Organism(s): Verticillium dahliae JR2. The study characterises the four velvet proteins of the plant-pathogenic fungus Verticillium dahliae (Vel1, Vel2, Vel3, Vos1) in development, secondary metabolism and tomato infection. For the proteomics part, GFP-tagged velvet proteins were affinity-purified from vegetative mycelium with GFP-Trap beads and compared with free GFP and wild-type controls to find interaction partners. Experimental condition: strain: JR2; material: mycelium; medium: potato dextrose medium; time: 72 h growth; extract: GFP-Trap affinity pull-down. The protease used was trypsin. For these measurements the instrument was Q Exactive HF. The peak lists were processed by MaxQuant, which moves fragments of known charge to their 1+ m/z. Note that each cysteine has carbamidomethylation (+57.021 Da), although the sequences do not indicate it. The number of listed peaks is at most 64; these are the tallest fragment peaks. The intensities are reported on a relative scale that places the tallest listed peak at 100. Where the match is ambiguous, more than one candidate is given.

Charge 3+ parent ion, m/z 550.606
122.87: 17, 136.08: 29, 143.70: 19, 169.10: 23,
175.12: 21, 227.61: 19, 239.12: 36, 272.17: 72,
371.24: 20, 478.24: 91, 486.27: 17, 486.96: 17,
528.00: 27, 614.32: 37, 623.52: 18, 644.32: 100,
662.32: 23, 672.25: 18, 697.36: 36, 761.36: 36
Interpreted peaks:
169.10,int(AP)
175.12,y1+
239.12,b2+
272.17,y2+
371.24,y3+
478.24,b5+
486.27,y4+
614.32,y5+
644.32,b7-H2O+
662.32,b7+
697.36,y6-CH4SO+
761.36,y6+
Proposed sequence: HTAPAPSVQM(ox)QDVPR - 99%
Mods: oxidation on M10; Chemical formula: C69H112N22O23S; Theoretical neutral mass: 1648.7991 Da; From protein: histone deacetylase (BJF96_g757, A0A2J8FKM0); Taxon: Verticillium dahliae; Measured neutral mass: 1648.796 Da